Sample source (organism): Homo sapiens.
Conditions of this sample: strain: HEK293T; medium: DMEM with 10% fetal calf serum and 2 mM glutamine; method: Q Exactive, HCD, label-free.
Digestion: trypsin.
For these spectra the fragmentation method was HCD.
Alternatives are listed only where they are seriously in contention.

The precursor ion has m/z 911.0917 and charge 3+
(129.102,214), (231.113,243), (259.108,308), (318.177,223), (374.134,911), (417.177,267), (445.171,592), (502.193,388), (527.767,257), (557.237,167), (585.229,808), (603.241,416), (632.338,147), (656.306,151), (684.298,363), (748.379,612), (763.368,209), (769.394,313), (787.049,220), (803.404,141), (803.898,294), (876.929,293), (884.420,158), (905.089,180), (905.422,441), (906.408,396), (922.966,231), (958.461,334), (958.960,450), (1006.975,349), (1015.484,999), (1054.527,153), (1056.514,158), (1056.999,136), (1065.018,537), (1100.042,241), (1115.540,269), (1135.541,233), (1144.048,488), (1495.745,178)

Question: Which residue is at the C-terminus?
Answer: Lysine (K)

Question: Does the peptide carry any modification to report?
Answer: Yes, modified as follows: cyclisation to pyroglutamate on the N-terminus.

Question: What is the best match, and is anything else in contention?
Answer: [Gln->pyro-Glu]-QFDAGTVNYEQPTKDGIDHSNIGNK - firm, 99%

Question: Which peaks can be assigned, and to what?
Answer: 129.10 is y1-H2O | 231.11 is a2 | 259.11 is b2 | 318.18 is y3 | 374.13 is b3 | 417.18 is a4 | 445.17 is b4 | 502.19 is b5 | 527.77 is y10++ | 585.23 is b6-H2O | 603.24 is b6 | 632.34 is y6 | 684.30 is b7-H2O | 748.38 is y14++ | 769.39 is y7 | 803.40 is y15-H2O++ | 803.90 is y15-NH3++ | 876.93 is y16++ | 884.42 is y8 | 905.09 is p-H2O+++ | 905.42 is p-NH3+++ | 958.46 is y17++ | 958.96 is y17++ isotope | 1006.98 is y18-NH3++ | 1015.48 is y18++ | 1054.53 is y10 | 1065.02 is y19++ | 1115.54 is y20++ | 1135.54 is y21-NH3++ | 1144.05 is y21++ | 1495.75 is y14